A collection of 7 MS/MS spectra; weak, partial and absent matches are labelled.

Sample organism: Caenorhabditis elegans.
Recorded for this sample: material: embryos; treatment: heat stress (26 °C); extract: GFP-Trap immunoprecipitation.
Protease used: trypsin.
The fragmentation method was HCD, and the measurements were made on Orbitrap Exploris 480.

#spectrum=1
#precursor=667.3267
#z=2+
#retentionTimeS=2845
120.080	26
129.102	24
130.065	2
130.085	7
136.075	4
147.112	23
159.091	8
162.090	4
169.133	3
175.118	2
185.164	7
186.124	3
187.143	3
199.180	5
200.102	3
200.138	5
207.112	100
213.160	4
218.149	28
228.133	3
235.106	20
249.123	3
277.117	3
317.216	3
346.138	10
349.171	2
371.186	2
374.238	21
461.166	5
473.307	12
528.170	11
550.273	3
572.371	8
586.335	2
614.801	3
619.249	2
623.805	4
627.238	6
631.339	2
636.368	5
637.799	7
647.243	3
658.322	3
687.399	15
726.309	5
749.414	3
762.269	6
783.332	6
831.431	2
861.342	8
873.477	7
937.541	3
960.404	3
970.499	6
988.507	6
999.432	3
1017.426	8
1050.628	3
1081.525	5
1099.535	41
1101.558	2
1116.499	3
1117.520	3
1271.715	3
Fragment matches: 147.112 y1 | 218.149 y2 | 317.216 y3 | 374.238 y4 | 473.307 y5 | 572.371 y6 | 687.399 y7 | 873.477 y8 | 988.507 y9 | 1099.535 y10 | 550.273 y10^2 | 623.805 y11^2 | 235.106 b2 | 346.138 b3 | 461.166 b4 | 647.243 b5 | 762.269 b6 | 861.342 b7 | 960.404 b8 | 1017.426 b9 | 1116.499 b10 | 129.102 y1-H2O | 130.085 y1-NH3 | 200.138 y2-H2O | 970.499 y9-H2O | 1081.525 y10-H2O | 614.801 y11-H2O^2 | 207.112 a2 | 619.249 a5 | 658.322 precursor-H2O^2 | 228.133 internal GVA | 528.170 internal E(-18.01)DWD | 120.080 Imm-F | 159.091 Imm-W
Candidate: SFE(-18.01)DWDVVGVAK
Conf.: 80%
Other candidates: SFED(-18.01)WDVVGVAK (confidence 5%)

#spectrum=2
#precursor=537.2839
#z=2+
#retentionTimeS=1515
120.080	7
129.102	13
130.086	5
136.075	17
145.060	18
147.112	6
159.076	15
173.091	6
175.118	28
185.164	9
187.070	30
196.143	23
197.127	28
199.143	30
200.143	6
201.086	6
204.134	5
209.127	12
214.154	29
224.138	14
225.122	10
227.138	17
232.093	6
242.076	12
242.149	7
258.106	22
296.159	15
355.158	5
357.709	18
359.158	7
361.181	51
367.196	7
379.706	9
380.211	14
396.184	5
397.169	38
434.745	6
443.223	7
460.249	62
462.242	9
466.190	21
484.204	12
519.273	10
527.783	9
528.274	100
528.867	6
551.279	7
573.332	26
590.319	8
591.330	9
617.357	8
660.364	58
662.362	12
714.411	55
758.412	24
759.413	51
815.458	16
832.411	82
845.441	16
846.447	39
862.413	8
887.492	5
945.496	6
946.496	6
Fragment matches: 175.118 y1 | 617.357 y5 | 714.411 y6 | 357.709 y6^2 | 815.458 y7 | 187.070 b2 | 258.106 b3 | 359.158 b4 | 434.745 y8-H2O^2 | 159.076 a2 | 527.783 precursor-H2O^2 | 528.274 precursor-NH3^2
Candidate: DAATPTEVIR picked at isotope +1
Conf.: 90%
Other candidates: none
Residues the ladder does not order: D1-A2, T6-I9

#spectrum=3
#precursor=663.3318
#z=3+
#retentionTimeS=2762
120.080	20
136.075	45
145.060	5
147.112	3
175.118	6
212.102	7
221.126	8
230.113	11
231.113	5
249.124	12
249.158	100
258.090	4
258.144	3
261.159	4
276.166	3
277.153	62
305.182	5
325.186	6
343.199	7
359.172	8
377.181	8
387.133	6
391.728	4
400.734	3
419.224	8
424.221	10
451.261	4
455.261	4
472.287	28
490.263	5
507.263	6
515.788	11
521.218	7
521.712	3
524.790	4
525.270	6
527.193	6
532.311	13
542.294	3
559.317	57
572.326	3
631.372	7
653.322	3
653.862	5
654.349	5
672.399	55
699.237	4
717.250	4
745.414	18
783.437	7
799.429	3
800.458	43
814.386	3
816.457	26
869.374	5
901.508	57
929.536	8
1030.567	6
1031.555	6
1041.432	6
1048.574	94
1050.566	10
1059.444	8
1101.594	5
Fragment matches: 147.112 y1 | 305.182 y3 | 419.224 y4 | 532.311 y5 | 631.372 y6 | 745.414 y7 | 816.457 y8 | 929.536 y9 | 1101.594 y10 | 230.113 b2 | 343.199 b3 | 1059.444 b9 | 258.144 y5-NH3^2 | 799.429 y8-NH3 | 542.294 y10-H2O^2 | 814.386 y15-H2O^2 | 212.102 b2-H2O | 325.186 b3-H2O | 869.374 b8-H2O | 1041.432 b9-H2O
Candidate: QTIPC(+57.02)EGTD(+57.02)LANVLNSAK
Conf.: 70%
Other candidates: none

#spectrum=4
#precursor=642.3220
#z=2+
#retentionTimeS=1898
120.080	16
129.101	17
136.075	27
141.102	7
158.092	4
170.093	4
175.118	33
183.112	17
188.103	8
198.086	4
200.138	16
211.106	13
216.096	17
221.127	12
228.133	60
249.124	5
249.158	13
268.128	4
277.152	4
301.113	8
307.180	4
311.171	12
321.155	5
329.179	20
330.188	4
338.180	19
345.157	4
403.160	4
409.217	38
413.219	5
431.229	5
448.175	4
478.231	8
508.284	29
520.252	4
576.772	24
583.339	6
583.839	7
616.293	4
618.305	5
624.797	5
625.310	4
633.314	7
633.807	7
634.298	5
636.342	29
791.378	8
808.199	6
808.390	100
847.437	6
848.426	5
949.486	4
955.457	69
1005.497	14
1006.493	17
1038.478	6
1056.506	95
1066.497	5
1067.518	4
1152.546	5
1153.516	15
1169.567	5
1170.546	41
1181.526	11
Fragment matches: 175.118 y1 | 338.180 y2 | 409.217 y3 | 508.284 y4 | 636.342 y5 | 808.390 y6 | 955.457 y7 | 478.231 y7^2 | 1056.506 y8 | 1170.546 y9 | 228.133 b2 | 329.179 b3 | 158.092 y1-NH3 | 321.155 y2-NH3 | 1152.546 y9-H2O | 1153.516 y9-NH3 | 576.772 y9-H2O^2 | 211.106 b2-NH3 | 311.171 b3-H2O | 200.138 a2 | 633.314 precursor-H2O^2 | 633.807 precursor-NH3^2 | 188.103 internal NT-CO | 198.086 internal NT-H2O | 216.096 internal NT | 301.113 internal D(+57.02)Q | 120.080 Imm-F | 136.075 Imm-Y
Candidate: INTFD(+57.02)QVAYR
Conf.: 90%
Other candidates: none
Precursor error: -0.9 ppm
Residues the ladder does not order: none

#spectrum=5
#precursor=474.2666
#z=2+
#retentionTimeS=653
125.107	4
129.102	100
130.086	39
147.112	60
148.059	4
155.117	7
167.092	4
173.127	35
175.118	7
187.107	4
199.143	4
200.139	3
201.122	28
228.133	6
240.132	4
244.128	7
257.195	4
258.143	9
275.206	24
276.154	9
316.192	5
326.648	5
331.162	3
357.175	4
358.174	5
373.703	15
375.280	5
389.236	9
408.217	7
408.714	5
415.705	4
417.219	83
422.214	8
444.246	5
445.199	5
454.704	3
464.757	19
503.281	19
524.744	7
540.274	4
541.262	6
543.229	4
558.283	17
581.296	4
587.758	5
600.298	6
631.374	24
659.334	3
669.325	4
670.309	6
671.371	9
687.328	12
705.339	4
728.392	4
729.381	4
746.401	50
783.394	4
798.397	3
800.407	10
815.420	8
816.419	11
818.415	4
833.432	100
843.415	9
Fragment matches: 147.112 y1 | 276.154 y2 | 389.236 y3 | 503.281 y4 | 631.374 y5 | 316.192 y5^2 | 746.401 y6 | 373.703 y6^2 | 833.432 y7 | 417.219 y7^2 | 201.122 b2 | 444.246 b4 | 558.283 b5 | 671.371 b6 | 800.407 b7 | 129.102 y1-H2O | 130.086 y1-NH3 | 258.143 y2-H2O | 728.392 y6-H2O | 815.420 y7-H2O | 408.217 y7-H2O^2 | 540.274 b5-H2O | 541.262 b5-NH3 | 173.127 a2 | 464.757 precursor-H2O^2 | 200.139 internal NL-CO | 228.133 internal NL | 244.128 internal DK | 331.162 internal SDK | 357.175 internal NLE | 445.199 internal SDKN | 816.419 y7-H2O+i
Candidate: LSDKNLEK picked at isotope +1
Conf.: 99%
Other candidates: none
Residues the ladder does not order: none

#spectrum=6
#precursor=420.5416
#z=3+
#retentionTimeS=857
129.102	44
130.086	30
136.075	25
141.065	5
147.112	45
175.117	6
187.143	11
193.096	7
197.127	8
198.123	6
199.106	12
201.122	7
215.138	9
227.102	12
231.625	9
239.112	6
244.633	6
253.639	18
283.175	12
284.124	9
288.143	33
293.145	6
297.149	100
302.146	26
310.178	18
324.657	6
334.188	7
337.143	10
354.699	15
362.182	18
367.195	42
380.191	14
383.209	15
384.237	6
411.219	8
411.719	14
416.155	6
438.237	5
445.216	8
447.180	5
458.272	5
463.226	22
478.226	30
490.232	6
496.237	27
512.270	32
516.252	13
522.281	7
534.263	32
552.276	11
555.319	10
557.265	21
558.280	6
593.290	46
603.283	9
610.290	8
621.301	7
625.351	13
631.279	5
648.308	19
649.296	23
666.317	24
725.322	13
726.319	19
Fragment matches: 147.112 y1 | 310.178 y2 | 367.195 y3 | 496.237 y4 | 593.290 y5 | 297.149 y5^2 | 380.191 b3 | 552.276 b5 | 666.317 b6 | 129.102 y1-H2O | 130.086 y1-NH3 | 293.145 y2-NH3 | 478.226 y4-H2O | 288.143 y5-H2O^2 | 362.182 b3-H2O | 463.226 b4-H2O | 534.263 b5-H2O | 648.308 b6-H2O | 649.296 b6-NH3 | 324.657 b6-H2O^2 | 215.138 a2 | 199.106 internal PE-CO | 227.102 internal PE | 239.112 internal HT | 284.124 internal PEG | 136.075 Imm-Y
Candidate: ELHTANPEGYK picked at isotope +1
Conf.: 99%
Other candidates: none
Residues the ladder does not order: E1-H3, T4-A5

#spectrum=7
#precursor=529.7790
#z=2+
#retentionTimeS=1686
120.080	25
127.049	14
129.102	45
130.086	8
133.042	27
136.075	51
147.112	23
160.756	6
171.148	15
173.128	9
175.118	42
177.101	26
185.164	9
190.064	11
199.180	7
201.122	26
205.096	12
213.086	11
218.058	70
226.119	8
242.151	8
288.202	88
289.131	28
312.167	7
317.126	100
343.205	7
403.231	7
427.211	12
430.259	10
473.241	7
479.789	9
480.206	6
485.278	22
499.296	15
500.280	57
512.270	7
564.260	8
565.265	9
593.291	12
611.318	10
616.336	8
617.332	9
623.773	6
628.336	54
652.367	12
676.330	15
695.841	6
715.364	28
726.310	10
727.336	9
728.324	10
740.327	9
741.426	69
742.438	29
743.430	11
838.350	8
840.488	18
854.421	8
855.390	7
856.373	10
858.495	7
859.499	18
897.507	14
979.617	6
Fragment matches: 175.118 y1 | 288.202 y2 | 403.231 y3 | 500.280 y4 | 628.336 y5 | 741.426 y6 | 840.488 y7 | 897.507 y8 | 218.058 b2 | 317.126 b3 | 611.318 y5-NH3 | 133.042 a1 | 190.064 a2 | 289.131 a3 | 213.086 internal PD | 226.119 internal QP | 242.151 internal IQ
Candidate: C(+57.02)GVIQPDIR picked at isotope +1
Conf.: 99%
Other candidates: none
Residues the ladder does not order: none